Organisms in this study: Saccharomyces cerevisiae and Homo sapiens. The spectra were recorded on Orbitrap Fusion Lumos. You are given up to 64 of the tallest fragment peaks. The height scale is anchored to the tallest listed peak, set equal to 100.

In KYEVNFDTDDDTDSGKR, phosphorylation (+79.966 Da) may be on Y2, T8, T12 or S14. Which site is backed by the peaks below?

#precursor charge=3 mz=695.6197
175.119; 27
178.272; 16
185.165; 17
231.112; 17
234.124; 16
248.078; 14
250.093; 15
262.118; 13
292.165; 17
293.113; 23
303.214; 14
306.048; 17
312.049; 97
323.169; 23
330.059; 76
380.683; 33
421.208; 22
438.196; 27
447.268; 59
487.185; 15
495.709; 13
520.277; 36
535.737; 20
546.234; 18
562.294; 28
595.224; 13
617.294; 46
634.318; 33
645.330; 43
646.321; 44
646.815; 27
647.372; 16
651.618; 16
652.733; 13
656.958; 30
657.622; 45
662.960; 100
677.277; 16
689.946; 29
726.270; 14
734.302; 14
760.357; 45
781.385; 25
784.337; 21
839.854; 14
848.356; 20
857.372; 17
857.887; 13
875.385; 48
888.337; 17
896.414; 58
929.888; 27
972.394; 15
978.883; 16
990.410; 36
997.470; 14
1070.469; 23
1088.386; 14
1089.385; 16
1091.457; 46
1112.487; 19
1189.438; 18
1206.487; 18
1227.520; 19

Assigned site T12: KYEVNFDTDDDT(ph)DSGKR. Fits T12, not S14: y4 at 447.268 and y5 at 562.294. For y8^2+ at 487.185, b9 at 1112.487 and b10 at 1227.520, T12 gives a match and placement on T8 gives none. T12 accounts for b4 at 520.277, b5 at 634.318 and b7 at 896.414, which Y2 cannot do.

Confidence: very high
Matched peaks: y1 at 175.12 | internal NF-28 at 234.12 | internal NF at 262.12 | b2 at 292.17 | internal YE at 293.11 | y2 at 303.21 | y6-98^2+ at 323.17 | y7-98^2+ at 380.68 | b3 at 421.21 | y8-98^2+ at 438.20 | y4 at 447.27 | y8^2+ at 487.19 | y9-98^2+ at 495.71 | b4 at 520.28 | y10-98^2+ at 546.23 | y5 at 562.29 | y10^2+ at 595.22 | b5-17 at 617.29 | b5 at 634.32 | y6-98 at 645.33 | y11^2+ at 652.73 | precursor-98^3+ at 662.96 | y12-98^2+ at 677.28 | precursor-17^3+ at 689.95 | y12^2+ at 726.27 | y13-98^2+ at 734.30 | y7-98 at 760.36 | b6 at 781.39 | y15-98^2+ at 848.36 | y8-98 at 875.39 | y15-18^2+ at 888.34 | b7 at 896.41 | y16-98^2+ at 929.89 | y16^2+ at 978.88 | y9-98 at 990.41 | b8 at 997.47 | y9 at 1088.39 | y9 iso1 at 1089.39 | y10-98 at 1091.46 | b9 at 1112.49 | y10 at 1189.44 | y11-98 at 1206.49 | b10 at 1227.52